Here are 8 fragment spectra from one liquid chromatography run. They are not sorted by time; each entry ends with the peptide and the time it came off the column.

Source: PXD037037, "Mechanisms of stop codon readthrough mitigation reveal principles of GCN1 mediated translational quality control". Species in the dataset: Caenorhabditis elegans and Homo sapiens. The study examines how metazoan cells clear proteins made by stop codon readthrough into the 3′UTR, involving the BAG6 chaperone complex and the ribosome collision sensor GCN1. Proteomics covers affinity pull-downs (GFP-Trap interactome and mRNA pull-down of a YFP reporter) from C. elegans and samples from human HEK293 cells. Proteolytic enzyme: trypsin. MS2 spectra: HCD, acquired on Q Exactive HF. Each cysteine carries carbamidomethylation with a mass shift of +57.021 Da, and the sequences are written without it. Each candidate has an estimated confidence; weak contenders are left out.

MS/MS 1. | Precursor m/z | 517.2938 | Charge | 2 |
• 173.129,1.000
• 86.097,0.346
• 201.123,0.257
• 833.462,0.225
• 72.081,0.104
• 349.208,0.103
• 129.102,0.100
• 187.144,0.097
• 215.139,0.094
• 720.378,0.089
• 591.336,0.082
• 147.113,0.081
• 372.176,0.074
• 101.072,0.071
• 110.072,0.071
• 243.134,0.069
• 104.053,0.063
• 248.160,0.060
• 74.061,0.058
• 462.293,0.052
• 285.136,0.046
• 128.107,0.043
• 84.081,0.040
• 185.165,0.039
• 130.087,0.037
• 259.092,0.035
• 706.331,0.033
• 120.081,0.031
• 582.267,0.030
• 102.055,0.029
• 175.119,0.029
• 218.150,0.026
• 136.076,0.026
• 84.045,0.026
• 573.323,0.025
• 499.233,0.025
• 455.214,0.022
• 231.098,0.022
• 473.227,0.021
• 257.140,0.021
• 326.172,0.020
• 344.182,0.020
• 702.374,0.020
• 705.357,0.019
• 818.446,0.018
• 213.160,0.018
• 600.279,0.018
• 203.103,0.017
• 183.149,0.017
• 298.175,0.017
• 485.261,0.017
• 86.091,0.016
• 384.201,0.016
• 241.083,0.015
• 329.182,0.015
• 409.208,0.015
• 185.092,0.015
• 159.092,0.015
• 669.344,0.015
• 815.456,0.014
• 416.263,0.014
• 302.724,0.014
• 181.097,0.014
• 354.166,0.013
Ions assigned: 147.113 -> y1 +K; 248.160 -> y2 +T; 349.208 -> y3 +T; 462.293 -> y4 +L; 591.336 -> y5 +E; 720.378 -> y6 +E; 833.462 -> y7 +L; 201.123 -> b2 +TV; 129.102 -> y1-H2O; 130.087 -> y1-NH3; 573.323 -> y5-H2O; 702.374 -> y6-H2O; 815.456 -> y7-H2O; 74.061 -> a1; 173.129 -> a2; 185.092 -> int. TT-H2O; 185.165 -> int. VL-CO; 187.144 -> int. LT-CO; 203.103 -> int. TT; 213.160 -> int. VL; 215.139 -> int. LT; 231.098 -> int. EE-CO; 241.083 -> int. EE-H2O; 243.134 -> int. LE; 259.092 -> int. EE; 326.172 -> int. ELT-H2O; 344.182 -> int. ELT; 354.166 -> int. LEE-H2O; 372.176 -> int. LEE; 473.227 -> int. EELT; 485.261 -> int. LEEL; 72.081 -> imm V; 84.045 -> imm E-H2O; 84.081 -> imm K-NH3; 86.097 -> imm L/I; 102.055 -> imm E
Plausible peptides:
1. TVLEELTTK (confident, 99%)
Retention time: 82.9 min

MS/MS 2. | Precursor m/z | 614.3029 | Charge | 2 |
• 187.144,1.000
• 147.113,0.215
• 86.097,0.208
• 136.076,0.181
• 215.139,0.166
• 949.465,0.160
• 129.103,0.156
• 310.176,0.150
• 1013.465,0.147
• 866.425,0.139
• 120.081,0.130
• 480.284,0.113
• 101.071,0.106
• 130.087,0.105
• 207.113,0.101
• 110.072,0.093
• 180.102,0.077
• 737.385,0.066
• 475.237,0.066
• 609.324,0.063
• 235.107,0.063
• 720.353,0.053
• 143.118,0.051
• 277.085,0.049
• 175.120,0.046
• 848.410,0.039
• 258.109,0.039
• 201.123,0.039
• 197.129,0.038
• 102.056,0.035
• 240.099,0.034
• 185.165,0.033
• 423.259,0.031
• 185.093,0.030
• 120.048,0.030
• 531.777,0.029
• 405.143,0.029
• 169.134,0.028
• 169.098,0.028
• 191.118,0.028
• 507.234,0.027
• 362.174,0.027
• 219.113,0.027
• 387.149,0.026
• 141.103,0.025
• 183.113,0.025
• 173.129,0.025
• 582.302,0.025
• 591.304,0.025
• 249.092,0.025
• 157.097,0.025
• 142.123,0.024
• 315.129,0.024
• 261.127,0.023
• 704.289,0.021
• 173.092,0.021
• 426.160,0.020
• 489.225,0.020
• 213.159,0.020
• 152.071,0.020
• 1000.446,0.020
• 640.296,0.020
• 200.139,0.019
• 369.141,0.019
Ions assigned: 147.113 -> y1 +K; 310.176 -> y2 +Y; 423.259 -> y3 +L; 480.284 -> y4 +G; 609.324 -> y5 +E; 737.385 -> y6 +Q; 866.425 -> y7 +E; 1013.465 -> y8 +M(+15.99); 507.234 -> y8^2+; 215.139 -> b2 +TL; 362.174 -> b3 +M(+15.99); 129.103 -> y1-H2O; 130.087 -> y1-NH3; 720.353 -> y6-NH3; 848.410 -> y7-H2O; 949.465 -> y8-CH4SO; 475.237 -> y8-CH4SO^2+; 197.129 -> b2-H2O; 187.144 -> a2; 582.302 -> p-CH4SO^2+; 240.099 -> int. EQ-H2O; 249.092 -> int. M(+15.99)E-CO; 258.109 -> int. EQ; 261.127 -> int. LM(+15.99); 277.085 -> int. M(+15.99)E; 315.129 -> int. QEG; 369.141 -> int. EQE-H2O; 387.149 -> int. EQE; 405.143 -> int. M(+15.99)EQ; 86.097 -> imm L/I; 101.071 -> imm Q; 102.056 -> imm E; 136.076 -> imm Y
Plausible peptides:
1. TLM(+15.99)EQEGLYK (confident, 99%)
Retention time: 50.7 min

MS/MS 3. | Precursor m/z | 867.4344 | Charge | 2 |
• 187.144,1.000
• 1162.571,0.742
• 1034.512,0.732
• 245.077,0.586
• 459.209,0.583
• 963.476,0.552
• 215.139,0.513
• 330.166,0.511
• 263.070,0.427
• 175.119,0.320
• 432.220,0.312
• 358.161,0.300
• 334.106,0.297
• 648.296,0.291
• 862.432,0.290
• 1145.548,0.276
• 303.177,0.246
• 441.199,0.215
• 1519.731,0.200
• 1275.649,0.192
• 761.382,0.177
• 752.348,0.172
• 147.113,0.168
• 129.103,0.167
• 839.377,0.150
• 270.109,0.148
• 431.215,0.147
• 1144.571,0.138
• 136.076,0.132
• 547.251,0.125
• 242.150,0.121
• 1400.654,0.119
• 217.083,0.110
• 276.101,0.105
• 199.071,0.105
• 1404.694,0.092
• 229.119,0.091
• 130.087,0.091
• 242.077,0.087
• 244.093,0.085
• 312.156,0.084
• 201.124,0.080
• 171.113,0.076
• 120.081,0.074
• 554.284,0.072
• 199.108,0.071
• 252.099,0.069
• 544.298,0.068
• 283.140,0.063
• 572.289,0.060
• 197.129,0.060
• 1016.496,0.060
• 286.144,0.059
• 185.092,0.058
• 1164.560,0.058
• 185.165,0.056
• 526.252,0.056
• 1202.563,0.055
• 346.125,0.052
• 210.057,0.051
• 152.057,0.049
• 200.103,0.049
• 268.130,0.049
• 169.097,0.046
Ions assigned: 175.119 -> y1 +R; 303.177 -> y2 +Q; 432.220 -> y3 +E; 547.251 -> y4 +D; 648.296 -> y5 +T; 761.382 -> y6 +L; 862.432 -> y7 +T; 963.476 -> y8 +T; 1034.512 -> y9 +A; 1162.571 -> y10 +Q; 1275.649 -> y11 +I; 1404.694 -> y12 +E; 1519.731 -> y13 +D; 215.139 -> b2 +TI; 330.166 -> b3 +D; 459.209 -> b4 +E; 572.289 -> b5 +I; 1016.496 -> y9-H2O; 1144.571 -> y10-H2O; 1145.548 -> y10-NH3; 197.129 -> b2-H2O; 312.156 -> b3-H2O; 441.199 -> b4-H2O; 554.284 -> b5-H2O; 187.144 -> a2; 431.215 -> a4; 544.298 -> a5; 199.071 -> int. TD-H2O; 200.103 -> int. QA; 201.124 -> int. ID-CO; 217.083 -> int. TD; 229.119 -> int. ID; 242.150 -> int. IQ; 245.077 -> int. DE; 346.125 -> int. TDE; 358.161 -> int. IDE
Plausible peptides:
1. TIDEIQATTLTDEQR (confident, 99%)
Retention time: 88.8 min

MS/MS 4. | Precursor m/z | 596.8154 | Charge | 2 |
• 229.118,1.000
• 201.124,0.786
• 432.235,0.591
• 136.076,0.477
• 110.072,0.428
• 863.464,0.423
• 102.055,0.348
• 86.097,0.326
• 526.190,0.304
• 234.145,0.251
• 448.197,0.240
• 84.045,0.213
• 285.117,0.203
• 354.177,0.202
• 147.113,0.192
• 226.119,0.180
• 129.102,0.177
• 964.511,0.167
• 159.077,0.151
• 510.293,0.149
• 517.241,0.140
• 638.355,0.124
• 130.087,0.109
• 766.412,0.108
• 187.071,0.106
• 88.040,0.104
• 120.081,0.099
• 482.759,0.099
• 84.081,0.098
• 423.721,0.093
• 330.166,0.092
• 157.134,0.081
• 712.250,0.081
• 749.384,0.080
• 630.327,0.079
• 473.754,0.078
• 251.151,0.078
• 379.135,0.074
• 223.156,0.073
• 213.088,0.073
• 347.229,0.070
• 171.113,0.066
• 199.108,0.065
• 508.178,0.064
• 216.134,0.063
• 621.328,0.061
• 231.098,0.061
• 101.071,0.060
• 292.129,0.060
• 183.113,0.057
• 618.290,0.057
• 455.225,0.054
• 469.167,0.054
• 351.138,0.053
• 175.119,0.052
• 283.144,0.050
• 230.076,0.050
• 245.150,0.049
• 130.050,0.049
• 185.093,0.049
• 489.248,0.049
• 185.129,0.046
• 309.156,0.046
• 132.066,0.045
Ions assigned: 147.113 -> y1 +K; 234.145 -> y2 +S; 347.229 -> y3 +L; 510.293 -> y4 +Y; 638.355 -> y5 +Q; 766.412 -> y6 +Q; 863.464 -> y7 +P; 432.235 -> y7^2+; 964.511 -> y8 +T; 482.759 -> y8^2+; 229.118 -> b2 +VE; 330.166 -> b3 +T; 129.102 -> y1-H2O; 130.087 -> y1-NH3; 216.134 -> y2-H2O; 621.328 -> y5-NH3; 749.384 -> y6-NH3; 423.721 -> y7-NH3^2+; 473.754 -> y8-H2O^2+; 201.124 -> a2; 171.113 -> int. TP-CO; 199.108 -> int. TP; 213.088 -> int. ET-H2O; 226.119 -> int. PQ; 231.098 -> int. ET; 292.129 -> int. QY; 354.177 -> int. PQQ; 455.225 -> int. TPQQ; 517.241 -> int. PQQY; 630.327 -> int. PQQYL; 84.045 -> imm E-H2O; 84.081 -> imm K-NH3; 86.097 -> imm L/I; 101.071 -> imm Q; 102.055 -> imm E; 136.076 -> imm Y
Plausible peptides:
1. VETPQQYLSK (confident, 99%)
Retention time: 69.1 min

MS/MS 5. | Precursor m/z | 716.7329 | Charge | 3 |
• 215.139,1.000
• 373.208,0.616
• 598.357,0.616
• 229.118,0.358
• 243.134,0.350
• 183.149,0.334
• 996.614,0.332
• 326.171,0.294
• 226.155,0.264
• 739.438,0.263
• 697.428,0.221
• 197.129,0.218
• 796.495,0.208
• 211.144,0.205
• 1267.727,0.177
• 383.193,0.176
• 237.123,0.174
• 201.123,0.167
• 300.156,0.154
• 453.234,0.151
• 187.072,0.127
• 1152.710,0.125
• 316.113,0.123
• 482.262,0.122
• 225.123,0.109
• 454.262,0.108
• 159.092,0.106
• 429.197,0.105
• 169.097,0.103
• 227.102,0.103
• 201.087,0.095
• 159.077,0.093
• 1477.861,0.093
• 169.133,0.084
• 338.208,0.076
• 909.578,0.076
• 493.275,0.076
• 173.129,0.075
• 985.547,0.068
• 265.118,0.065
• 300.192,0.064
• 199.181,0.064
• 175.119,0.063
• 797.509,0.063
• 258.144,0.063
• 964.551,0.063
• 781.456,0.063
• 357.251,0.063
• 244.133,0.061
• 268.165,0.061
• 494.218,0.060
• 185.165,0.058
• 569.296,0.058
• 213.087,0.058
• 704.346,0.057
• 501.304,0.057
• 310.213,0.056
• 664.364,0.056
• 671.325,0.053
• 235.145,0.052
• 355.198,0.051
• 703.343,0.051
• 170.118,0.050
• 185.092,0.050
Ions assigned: 373.208 -> y3 +PEK; 501.304 -> y4 +K; 598.357 -> y5 +P; 697.428 -> y6 +V; 796.495 -> y7 +V; 909.578 -> y8 +I; 996.614 -> y9 +S; 1152.710 -> y11 +GV; 1267.727 -> y12 +D; 1477.861 -> y14 +PI; 739.438 -> y14^2+; 243.134 -> b2 +EI; 671.325 -> b6; 258.144 -> y2-H2O; 355.198 -> y3-H2O; 225.123 -> b2-H2O; 338.208 -> b3-H2O; 453.234 -> b4-H2O; 215.139 -> a2; 159.077 -> int. DA-CO; 169.133 -> int. VP-CO; 173.129 -> int. SI-CO; 183.149 -> int. PI-CO; 187.072 -> int. DA; 197.129 -> int. VP; 201.087 -> int. AE; 201.123 -> int. SI; 211.144 -> int. PI; 226.155 -> int. PK; 227.102 -> int. EP; 229.118 -> int. ID; 300.156 -> int. IDA; 300.192 -> int. VSI; 316.113 -> int. DAE; 326.171 -> int. PID; 383.193 -> int. PIDG; 429.197 -> int. IDAE; 482.262 -> int. PIDGV; 569.296 -> int. PIDGVS
Plausible peptides:
1. EIIDAEPIDGVSIVVPKPEK (confident, 99%)
Retention time: 138.9 min

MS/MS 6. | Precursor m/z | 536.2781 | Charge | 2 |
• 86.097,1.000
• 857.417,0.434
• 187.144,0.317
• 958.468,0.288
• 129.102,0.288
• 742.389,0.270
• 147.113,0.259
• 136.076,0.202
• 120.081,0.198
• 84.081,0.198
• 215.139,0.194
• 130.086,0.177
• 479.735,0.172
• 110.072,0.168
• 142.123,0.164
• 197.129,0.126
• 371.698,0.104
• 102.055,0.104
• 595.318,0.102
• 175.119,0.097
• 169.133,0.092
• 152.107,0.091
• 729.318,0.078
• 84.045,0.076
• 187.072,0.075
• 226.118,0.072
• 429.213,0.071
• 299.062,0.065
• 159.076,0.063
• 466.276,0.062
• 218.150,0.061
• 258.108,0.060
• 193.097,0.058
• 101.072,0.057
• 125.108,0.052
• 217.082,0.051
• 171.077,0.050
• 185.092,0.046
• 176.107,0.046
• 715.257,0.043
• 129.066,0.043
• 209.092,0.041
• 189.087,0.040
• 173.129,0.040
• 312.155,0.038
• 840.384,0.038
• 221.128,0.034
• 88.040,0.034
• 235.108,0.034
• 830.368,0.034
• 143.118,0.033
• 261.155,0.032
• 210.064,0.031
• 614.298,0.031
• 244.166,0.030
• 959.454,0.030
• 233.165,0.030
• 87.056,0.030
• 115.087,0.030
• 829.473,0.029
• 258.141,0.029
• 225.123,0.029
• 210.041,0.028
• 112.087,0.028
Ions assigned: 147.113 -> y1 +K; 466.276 -> y3 +RY; 595.318 -> y4 +E; 742.389 -> y5 +F; 371.698 -> y5^2+; 857.417 -> y6 +D; 429.213 -> y6^2+; 958.468 -> y7 +T; 479.735 -> y7^2+; 215.139 -> b2 +LT; 129.102 -> y1-H2O; 130.086 -> y1-NH3; 840.384 -> y6-NH3; 197.129 -> b2-H2O; 312.155 -> b3-H2O; 187.144 -> a2; 189.087 -> int. TD-CO; 217.082 -> int. TD; 84.045 -> imm E-H2O; 84.081 -> imm K-NH3; 86.097 -> imm L/I; 88.040 -> imm D; 102.055 -> imm E; 112.087 -> imm R-NH3; 120.081 -> imm F; 136.076 -> imm Y
Plausible peptides:
1. LTDFERYK (confident, 99%)
Retention time: 44.8 min

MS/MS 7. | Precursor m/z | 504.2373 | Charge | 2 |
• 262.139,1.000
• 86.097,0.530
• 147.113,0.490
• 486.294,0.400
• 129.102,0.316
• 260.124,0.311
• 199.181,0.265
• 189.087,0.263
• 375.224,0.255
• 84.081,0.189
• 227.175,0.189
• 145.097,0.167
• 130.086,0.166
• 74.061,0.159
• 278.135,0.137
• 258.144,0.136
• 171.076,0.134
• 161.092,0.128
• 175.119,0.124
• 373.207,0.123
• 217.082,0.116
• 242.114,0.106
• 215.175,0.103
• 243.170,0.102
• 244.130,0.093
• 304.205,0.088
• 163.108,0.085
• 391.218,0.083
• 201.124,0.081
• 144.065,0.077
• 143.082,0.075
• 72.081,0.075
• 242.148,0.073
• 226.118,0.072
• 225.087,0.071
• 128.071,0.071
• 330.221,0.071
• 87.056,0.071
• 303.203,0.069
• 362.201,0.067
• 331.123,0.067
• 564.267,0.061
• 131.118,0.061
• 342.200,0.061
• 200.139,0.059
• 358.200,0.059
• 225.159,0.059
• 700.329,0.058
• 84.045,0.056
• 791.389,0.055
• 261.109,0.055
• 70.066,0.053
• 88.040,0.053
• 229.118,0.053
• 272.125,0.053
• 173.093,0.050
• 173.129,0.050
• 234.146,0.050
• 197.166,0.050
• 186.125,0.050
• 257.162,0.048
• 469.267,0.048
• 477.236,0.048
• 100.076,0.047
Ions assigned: 147.113 -> y1 +K; 234.146 -> y2 +S; 362.201 -> y3 +Q; 477.236 -> y4 +D; 564.267 -> y5 +S; 791.389 -> y7 +NL; 217.082 -> b2 +SE; 331.123 -> b3 +N; 129.102 -> y1-H2O; 130.086 -> y1-NH3; 189.087 -> a2; 84.045 -> imm E-H2O; 84.081 -> imm K-NH3; 86.097 -> imm L/I; 87.056 -> imm N; 88.040 -> imm D
Plausible peptides:
1. SENLSDQSK (confident, 99%)
Retention time: 11.4 min

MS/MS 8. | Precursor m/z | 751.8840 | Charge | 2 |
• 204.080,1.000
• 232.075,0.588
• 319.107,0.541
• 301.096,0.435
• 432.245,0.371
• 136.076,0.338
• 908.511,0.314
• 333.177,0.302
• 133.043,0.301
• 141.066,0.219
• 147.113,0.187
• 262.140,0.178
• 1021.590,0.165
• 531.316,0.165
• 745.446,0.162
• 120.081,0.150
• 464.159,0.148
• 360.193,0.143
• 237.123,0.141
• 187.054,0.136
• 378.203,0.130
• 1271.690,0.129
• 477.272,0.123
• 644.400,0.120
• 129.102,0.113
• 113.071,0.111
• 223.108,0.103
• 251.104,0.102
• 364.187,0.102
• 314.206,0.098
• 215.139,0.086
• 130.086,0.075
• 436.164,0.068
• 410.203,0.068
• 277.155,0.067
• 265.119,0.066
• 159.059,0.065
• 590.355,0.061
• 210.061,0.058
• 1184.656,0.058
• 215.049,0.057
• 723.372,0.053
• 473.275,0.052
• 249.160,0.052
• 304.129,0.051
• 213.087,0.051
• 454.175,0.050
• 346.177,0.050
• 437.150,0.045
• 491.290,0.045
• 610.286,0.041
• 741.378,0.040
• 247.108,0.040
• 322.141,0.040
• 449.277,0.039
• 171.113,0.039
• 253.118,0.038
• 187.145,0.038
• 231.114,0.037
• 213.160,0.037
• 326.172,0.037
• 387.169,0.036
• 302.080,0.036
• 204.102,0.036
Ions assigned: 147.113 -> y1 +K; 262.140 -> y2 +D; 333.177 -> y3 +A; 432.245 -> y4 +V; 531.316 -> y5 +V; 644.400 -> y6 +L; 745.446 -> y7 +T; 908.511 -> y8 +Y; 1021.590 -> y9 +L; 1184.656 -> y10 +Y; 1271.690 -> y11 +S; 232.075 -> b2 +CA; 319.107 -> b3 +S; 129.102 -> y1-H2O; 130.086 -> y1-NH3; 301.096 -> b3-H2O; 464.159 -> b4-H2O; 133.043 -> a1; 204.080 -> a2; 171.113 -> int. VA; 187.145 -> int. TL-CO; 213.160 -> int. LV; 215.139 -> int. TL; 223.108 -> int. SY-CO; 237.123 -> int. YT-CO; 247.108 -> int. YT-H2O; 249.160 -> int. YL-CO; 251.104 -> int. SY; 265.119 -> int. YT; 277.155 -> int. YL; 304.129 -> int. ASY-H2O; 314.206 -> int. TLV; 322.141 -> int. ASY; 346.177 -> int. SYL-H2O; 360.193 -> int. LYT-H2O; 364.187 -> int. SYL; 378.203 -> int. LYT; 477.272 -> int. YTLV; 491.290 -> int. LYTL; 136.076 -> imm Y
Plausible peptides:
1. CASYLYTLVVADK (confident, 99%)
Retention time: 134.1 min